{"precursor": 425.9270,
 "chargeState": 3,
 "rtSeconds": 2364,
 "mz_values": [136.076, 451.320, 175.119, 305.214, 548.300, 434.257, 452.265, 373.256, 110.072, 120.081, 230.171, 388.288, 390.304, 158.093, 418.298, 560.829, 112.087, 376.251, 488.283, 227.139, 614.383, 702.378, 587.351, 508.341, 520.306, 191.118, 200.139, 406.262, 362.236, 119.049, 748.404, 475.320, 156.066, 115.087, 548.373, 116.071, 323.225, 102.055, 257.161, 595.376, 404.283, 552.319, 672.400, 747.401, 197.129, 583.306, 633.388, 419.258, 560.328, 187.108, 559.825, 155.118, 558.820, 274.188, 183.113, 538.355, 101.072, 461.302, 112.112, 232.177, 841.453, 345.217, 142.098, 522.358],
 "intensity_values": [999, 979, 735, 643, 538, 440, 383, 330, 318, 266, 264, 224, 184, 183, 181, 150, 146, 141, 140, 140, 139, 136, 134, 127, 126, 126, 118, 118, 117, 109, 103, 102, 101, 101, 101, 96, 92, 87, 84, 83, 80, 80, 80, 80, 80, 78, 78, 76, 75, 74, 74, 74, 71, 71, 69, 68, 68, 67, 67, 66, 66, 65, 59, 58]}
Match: [+304.2071]-LRDVDVVR
Conf.: near certain, 99%
PTMs: a TMTpro tag on the N-terminus
Mass error: -3.1 ppm
Share of listed intensity explained: 31%
Cleavages seen: 7 of 7
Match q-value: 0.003
Precursor neutral mass: 1274.759 Da
Order not shown by the fragments: none
Labelled peaks:
* 112.087 = immonium R-NH3
* 158.093 = y1-NH3
* 175.119 = y1
* 257.161 = y2-NH3
* 274.188 = y2
* 305.214 = tag ion
* 345.217 = b3^2
* 373.256 = y3
* 390.304 = a1
* 418.298 = b1
* 452.265 = b5^2
* 488.283 = y4
* 587.351 = y5
* 672.400 = b3-NH3
* 702.378 = y6
* 841.453 = y7-NH3

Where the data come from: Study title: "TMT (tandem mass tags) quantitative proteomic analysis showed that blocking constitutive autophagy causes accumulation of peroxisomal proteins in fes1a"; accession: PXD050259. The sample under study is from Arabidopsis thaliana. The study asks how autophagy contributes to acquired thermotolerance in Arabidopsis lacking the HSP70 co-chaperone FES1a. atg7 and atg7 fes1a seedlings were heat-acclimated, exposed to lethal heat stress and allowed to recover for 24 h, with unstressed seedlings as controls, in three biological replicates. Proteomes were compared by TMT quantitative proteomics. Recorded for this sample: material: seedlings; medium: MS solid medium. The proteins had been digested by trypsin. Setup: Q Exactive HF, HCD.